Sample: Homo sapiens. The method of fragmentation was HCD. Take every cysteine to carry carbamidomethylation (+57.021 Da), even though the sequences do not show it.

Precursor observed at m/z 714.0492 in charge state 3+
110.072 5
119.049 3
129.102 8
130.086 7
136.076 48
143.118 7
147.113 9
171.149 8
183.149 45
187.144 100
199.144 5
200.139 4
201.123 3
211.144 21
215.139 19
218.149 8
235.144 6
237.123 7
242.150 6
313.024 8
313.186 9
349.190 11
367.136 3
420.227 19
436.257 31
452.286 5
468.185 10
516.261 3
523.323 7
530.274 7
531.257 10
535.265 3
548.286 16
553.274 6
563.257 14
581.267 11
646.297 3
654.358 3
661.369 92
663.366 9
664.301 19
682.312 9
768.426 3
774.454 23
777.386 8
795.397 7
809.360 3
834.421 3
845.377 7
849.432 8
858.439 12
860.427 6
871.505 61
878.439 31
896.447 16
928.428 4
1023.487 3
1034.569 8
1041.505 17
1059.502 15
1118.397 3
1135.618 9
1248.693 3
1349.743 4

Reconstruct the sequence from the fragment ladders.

The uncharged mass of the precursor at m/z 714.0492 (3+) is 2139.126 Da.

y series, C-terminal end first, starting from the mass of water plus a proton (19.018):
y1 147.113: +128.095 = K
y2 218.149: +71.036 = A
y3 349.190: +131.041 = M
y4 420.227: +71.037 = A
y5 548.286: +128.059 = Q
y6 661.369: +113.083 = L/I
y7 774.454: +113.085 = L/I
y8 871.505: +97.051 = P
y9 1034.569: +163.064 = Y
y10 1135.618: +101.049 = T
y11 1248.693: +113.075 = L/I
y12 1349.743: +101.050 = T
Interval from the last y ion to the full peptide (MH+): 790.39 = a stretch of undetermined residues

Partial sequence: {790.39}TLTYPLLQAMAK. I and L are not distinguished.

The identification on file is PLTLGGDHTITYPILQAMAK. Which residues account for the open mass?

PLTLGGDH accounts for the 790.39 gap (calc. 790.397).
Total: 2139.140 Da calculated, 2139.126 Da from the precursor.

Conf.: probable, 90%
Interpreted peaks:
187.144	int LT-CO
661.369	y6
871.505	y8
136.076	immonium Y
183.149	a2
436.257	y8++
774.454	y7
211.144	b2
215.139	int LT
420.227	y4
548.286	y5
858.439	y16++
349.190	y3
531.257	y5-NH3
1135.618	y10
313.186	int LQA
147.113	y1
129.102	y1-H2O
218.149	y2
1034.569	y9
849.432	y16-H2O++
130.086	y1-NH3
523.323	int PILQA
242.150	int LQ
110.072	immonium H
452.286	int PILQ
200.139	y2-H2O
1349.743	y12
367.136	int GGDH
1248.693	y11
201.123	y2-NH3